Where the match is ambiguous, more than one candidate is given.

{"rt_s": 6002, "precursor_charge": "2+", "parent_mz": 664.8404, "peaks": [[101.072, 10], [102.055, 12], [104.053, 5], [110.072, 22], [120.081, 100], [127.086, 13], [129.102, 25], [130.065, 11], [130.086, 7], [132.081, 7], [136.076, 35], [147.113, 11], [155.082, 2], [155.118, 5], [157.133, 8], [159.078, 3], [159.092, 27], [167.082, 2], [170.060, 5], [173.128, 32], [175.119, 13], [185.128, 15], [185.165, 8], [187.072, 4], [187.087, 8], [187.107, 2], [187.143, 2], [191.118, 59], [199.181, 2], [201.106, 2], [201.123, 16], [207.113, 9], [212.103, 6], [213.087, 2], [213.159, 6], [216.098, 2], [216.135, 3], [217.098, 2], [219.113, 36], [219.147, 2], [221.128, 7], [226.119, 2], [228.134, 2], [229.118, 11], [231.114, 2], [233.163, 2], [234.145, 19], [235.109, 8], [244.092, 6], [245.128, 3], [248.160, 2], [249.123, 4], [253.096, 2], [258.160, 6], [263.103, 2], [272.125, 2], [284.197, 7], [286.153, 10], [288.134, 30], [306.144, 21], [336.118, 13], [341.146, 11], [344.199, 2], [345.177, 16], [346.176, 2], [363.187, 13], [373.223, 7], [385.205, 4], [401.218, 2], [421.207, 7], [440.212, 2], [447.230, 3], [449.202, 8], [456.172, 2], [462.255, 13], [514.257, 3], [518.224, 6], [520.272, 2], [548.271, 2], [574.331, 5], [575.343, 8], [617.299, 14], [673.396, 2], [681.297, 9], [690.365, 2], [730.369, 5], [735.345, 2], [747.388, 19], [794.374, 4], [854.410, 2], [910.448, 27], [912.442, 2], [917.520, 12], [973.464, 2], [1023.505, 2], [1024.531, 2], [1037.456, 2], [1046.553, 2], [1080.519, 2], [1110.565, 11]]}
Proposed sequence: AFSIYGDIVESK, 0.99
Precursor error: +0.2 ppm
Intensity explained: 63%
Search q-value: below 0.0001
Source protein: RRM domain-containing protein (LOC100796704, K7LP97)
Residues: 27-38
Protein's organism: Glycine max
Order taken from the database: A1-F2
Fragment ions:
m/z 147.113: y1
m/z 234.145: y2
m/z 363.187: y3
m/z 462.255: y4
m/z 575.343: y5
m/z 690.365: y6
m/z 747.388: y7
m/z 910.448: y8
m/z 1110.565: y10
m/z 219.113: b2
m/z 306.144: b3
m/z 129.102: y1-H2O
m/z 130.086: y1-NH3
m/z 216.135: y2-H2O
m/z 345.177: y3-H2O
m/z 288.134: b3-H2O
m/z 401.218: b4-H2O
m/z 191.118: a2
m/z 173.128: int SI-CO
m/z 185.165: int IV-CO
m/z 201.123: int SI
m/z 207.113: int FS-CO
m/z 213.159: int IV
m/z 217.098: int FS-H2O
m/z 229.118: int DI
m/z 235.109: int FS
m/z 336.118: int YGD
m/z 385.205: int GDIV
m/z 421.207: int SIYG
m/z 449.202: int IYGD
m/z 102.055: imm(E)
m/z 120.081: imm(F)
m/z 136.076: imm(Y)

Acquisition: The biological material was derived from Glycine max. Sample conditions: material: leaf; setting: growth chamber, vermiculite; time: 28 days after planting. Proteolytic enzyme: trypsin. Spectrometer: Q Exactive HF.